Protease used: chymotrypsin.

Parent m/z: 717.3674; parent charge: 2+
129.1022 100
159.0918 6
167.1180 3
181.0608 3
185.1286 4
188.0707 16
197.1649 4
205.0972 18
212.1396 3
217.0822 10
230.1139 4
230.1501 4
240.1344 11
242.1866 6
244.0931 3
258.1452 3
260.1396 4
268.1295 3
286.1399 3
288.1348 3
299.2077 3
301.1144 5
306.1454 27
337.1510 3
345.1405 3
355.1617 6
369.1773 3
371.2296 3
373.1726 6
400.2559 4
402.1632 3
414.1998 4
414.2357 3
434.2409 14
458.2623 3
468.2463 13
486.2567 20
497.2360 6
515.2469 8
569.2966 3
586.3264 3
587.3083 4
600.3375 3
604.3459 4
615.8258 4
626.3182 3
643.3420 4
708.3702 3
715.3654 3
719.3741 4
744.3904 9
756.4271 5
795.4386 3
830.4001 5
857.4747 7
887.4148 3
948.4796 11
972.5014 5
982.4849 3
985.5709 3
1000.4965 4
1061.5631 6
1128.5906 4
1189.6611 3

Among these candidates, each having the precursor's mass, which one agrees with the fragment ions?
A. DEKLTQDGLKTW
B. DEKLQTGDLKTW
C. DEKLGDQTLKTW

Answer: A, DEKLTQDGLKTW.

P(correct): 99%
Identified fragments: 205.0972 (y1); 306.1454 (y2); 434.2409 (y3); 604.3459 (y5); 719.3741 (y6); 948.4796 (y8); 1061.5631 (y9); 1189.6611 (y10); 373.1726 (b3); 486.2567 (b4); 587.3083 (b5); 715.3654 (b6); 887.4148 (b8); 1000.4965 (b9); 1128.5906 (b10); 288.1348 (y2-H2O); 355.1617 (b3-H2O); 468.2463 (b4-H2O); 569.2966 (b5-H2O); 982.4849 (b9-H2O); 217.0822 (a2); 458.2623 (a4); 972.5014 (a9); 708.3702 (precursor-H2O²⁺); 212.1396 (int. KT-H2O); 230.1139 (int. TQ); 230.1501 (int. KT); 240.1344 (int. EK-H2O); 242.1866 (int. KL); 244.0931 (int. QD); 258.1452 (int. EK); 286.1399 (int. DGL); 299.2077 (int. GLK); 301.1144 (int. QDG); 345.1405 (int. TQD); 371.2296 (int. EKL); 400.2559 (int. GLKT); 402.1632 (int. TQDG); 414.1998 (int. QDGL); 414.2357 (int. DGLK); 159.0918 (immonium W)